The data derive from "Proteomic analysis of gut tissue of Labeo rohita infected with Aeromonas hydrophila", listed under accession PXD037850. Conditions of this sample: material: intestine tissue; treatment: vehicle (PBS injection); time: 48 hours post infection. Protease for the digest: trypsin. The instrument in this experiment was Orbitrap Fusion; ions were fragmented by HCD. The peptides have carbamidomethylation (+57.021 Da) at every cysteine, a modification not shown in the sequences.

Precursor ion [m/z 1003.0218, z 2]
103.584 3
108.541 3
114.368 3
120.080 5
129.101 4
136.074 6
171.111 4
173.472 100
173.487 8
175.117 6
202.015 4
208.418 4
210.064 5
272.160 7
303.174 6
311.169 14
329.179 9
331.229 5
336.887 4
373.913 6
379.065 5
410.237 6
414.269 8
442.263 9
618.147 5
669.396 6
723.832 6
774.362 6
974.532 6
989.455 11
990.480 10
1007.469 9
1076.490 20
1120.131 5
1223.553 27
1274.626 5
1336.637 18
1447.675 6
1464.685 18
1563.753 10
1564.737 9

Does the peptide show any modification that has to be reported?
No modifications to list.

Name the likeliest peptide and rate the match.
GISALVQLFSSENQEVQR
Reliability: 0.99
Alternatives: n/a

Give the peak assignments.
175.117 (y(1)+), 303.174 (y(2)+), 989.455 (y(8)+), 1076.490 (y(9)+), 1223.553 (y(10)+), 1336.637 (y(11)+), 1464.685 (y(12)+), 1563.753 (y(13)+), 171.111 (b(2)+), 329.179 (b(4)+), 442.263 (b(5)+), 669.396 (b(7)+), 1447.675 (y(12)-NH3+), 311.169 (b(4)-H2O+), 414.269 (a(5)+), 272.160 (internal ISA), 120.080 (Imm-F)

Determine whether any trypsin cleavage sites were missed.
Missed sites: 0.

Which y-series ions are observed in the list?
y1, y2, y8, y9, y10, y11, y12 and y13.